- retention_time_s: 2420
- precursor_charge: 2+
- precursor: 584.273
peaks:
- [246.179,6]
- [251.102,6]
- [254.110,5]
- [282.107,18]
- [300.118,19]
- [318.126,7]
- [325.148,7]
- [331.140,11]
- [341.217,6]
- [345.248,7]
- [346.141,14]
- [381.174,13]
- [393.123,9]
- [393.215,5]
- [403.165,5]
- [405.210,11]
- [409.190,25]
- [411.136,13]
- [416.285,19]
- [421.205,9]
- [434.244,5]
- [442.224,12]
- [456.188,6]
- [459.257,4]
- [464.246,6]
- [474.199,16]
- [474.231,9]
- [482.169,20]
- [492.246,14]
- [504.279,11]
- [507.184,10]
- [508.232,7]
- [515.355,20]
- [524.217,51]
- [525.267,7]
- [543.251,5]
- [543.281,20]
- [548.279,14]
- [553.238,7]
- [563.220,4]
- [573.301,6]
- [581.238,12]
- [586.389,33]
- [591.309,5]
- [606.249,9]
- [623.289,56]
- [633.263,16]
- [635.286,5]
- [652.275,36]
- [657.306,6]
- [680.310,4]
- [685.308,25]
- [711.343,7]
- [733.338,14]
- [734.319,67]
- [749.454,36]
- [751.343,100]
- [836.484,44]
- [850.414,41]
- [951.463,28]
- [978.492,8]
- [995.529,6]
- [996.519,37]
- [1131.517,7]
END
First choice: DTTVQVDMMK - 99%
Mods: none; Matched intensity: 44%; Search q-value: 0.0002; Precursor neutral mass: 1166.531 Da; Residues whose order the peaks leave open: D1-T2, M8-K10
Explained peaks: 300.12 is b3-H2O | 318.13 is b3 | 346.14 is int VDM | 409.19 is y3 | 442.22 is int VQVD | 474.20 is int QVDM | 507.18 is y4-NH3 | 524.22 is y4 | 606.25 is y5-NH3 | 623.29 is y5 | 733.34 is y6-H2O | 734.32 is y6-NH3 | 751.34 is y6 | 850.41 is y7 | 951.46 is y8
Probable second peptide in the scan: AVC(+57.02)SYAVAVVK, charge 2, m/z 583.82; its peaks: 246.18 is y2 | 331.14 is b3 | 345.25 is y3 | 416.29 is y4 | 515.36 is y5 | 581.24 is b5 | 586.39 is y6 | 652.28 is b6 | 749.45 is y7 | 836.48 is y8 | 996.52 is y9

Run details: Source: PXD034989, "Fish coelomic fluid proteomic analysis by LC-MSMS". The peptides result from digestion with trypsin. Instrument | timsTOF Pro.